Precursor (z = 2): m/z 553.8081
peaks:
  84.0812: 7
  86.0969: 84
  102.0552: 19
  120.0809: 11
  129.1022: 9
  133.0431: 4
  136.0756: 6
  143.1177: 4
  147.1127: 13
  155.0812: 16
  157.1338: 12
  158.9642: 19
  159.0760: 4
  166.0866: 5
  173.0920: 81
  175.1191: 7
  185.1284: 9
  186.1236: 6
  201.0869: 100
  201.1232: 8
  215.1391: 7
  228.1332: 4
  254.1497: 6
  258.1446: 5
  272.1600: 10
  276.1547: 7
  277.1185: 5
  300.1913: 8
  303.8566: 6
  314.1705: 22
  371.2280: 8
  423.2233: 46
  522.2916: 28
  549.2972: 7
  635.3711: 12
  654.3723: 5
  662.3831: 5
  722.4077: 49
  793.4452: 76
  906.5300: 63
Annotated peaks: 147.1127 -> y_1 +K, 276.1547 -> y_2 +E, 423.2233 -> y_3 +F, 522.2916 -> y_4 +V, 635.3711 -> y_5 +L, 722.4077 -> y_6 +S, 793.4452 -> y_7 +A, 906.5300 -> y_8 +L, 201.0869 -> b_2 +AE, 314.1705 -> b_3 +L, 129.1022 -> y_1-H2O, 258.1446 -> y_2-H2O, 173.0920 -> a_2, 157.1338 -> LA-CO internal, 159.0760 -> AS internal, 185.1284 -> LA internal, 201.1232 -> SL internal, 254.1497 -> LAS-H2O internal, 272.1600 -> LAS internal, 277.1185 -> FE internal, 300.1913 -> SLV internal, 371.2280 -> ASLV internal, 84.0812 -> Imm-K-NH3, 86.0969 -> Imm-L/I, 102.0552 -> Imm-E, 120.0809 -> Imm-F
Assignment: AELASLVFEK
Confidence: high
Other contenders: none in contention
Modifications: none | Molecular formula: C51H83N11O16 | Precursor mass error: -0.3 ppm | Share of listed intensity explained: 87% | Bonds covered: 8 of 9 | From protein: Uncharacterized protein (NVIE_008720, A0A060HEJ8) | Taxon: Nitrososphaera viennensis | Observed mass: 1105.602 Da

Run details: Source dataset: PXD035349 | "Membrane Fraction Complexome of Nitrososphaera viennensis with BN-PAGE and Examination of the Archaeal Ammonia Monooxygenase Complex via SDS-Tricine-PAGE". Organism: Nitrososphaera viennensis EN76. The study characterises the membrane protein complexes of the ammonia-oxidizing archaeon Nitrososphaera viennensis to determine the subunit composition of the ammonia monooxygenase (AMO) complex. Membrane proteins from bioreactor-grown cells were separated by blue native PAGE, and gel bands were analysed by proteomics. The main AMO band was further resolved by SDS-Tricine-PAGE, and an AmoC band was digested with trypsin, chymotrypsin or GluC to distinguish AmoC homologs. Conditions of this sample: strain: EN76; material: membrane fraction; medium: freshwater medium with ammonium chloride and pyruvate; setting: continuous bioreactor culture; extract: n-dodecyl-beta-D-maltoside solubilised membrane proteins, gel bands. The proteins underwent trypsin digestion. MS/MS acquired on Q Exactive HF. Fragments with a clear isotope pattern were recalculated as singly charged ions.